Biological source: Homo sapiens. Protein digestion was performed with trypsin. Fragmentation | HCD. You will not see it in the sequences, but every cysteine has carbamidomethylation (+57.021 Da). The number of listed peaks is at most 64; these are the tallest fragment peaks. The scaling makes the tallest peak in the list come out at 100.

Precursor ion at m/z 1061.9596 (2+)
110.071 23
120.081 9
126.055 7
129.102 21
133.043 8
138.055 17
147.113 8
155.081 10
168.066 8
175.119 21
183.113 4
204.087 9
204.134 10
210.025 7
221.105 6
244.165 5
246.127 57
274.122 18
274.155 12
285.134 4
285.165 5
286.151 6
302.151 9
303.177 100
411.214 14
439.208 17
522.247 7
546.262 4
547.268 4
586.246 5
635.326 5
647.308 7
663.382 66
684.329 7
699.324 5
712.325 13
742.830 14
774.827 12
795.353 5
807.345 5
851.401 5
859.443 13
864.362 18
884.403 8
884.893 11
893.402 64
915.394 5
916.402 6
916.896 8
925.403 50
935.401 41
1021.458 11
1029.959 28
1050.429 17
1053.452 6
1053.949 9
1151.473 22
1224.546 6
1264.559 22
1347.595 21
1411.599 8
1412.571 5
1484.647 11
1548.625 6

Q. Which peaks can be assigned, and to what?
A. 175.119 (y1), 303.177 (y2), 546.262 (y4), 647.308 (y5), 807.345 (y6), 864.362 (y7), 935.401 (y8), 1050.429 (y9), 1151.473 (y10), 1264.559 (y11), 1411.599 (y12), 774.827 (y13 2+), 925.403 (y16 2+), 274.122 (b2), 712.325 (b6), 285.165 (y2-H2O), 286.151 (y2-NH3), 1347.595 (y12-CH4SO), 1484.647 (y13-CH4SO), 742.830 (y13-CH4SO 2+), 893.402 (y16-CH4SO 2+), 916.402 (y16-H2O 2+), 916.896 (y16-NH3 2+), 133.043 (a1), 246.127 (a2), 684.329 (a6), 1029.959 (precursor-CH4SO 2+), 1053.452 (precursor-NH3 2+), 155.081 (int(PG)), 285.134 (int(FH)), 302.151 (int(PGF)), 439.208 (int(PGFH)), 586.246 (int(PGFHM[Oxidation])), 699.324 (int(PGFHM[Oxidation]L)), 110.071 (imm H), 120.081 (imm F), 1053.949 (precursor-NH3 2+ M+1)

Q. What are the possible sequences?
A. CLPGFHM[Oxidation]LTDAGCTQDQR - 99%

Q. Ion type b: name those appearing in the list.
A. b2 and b6.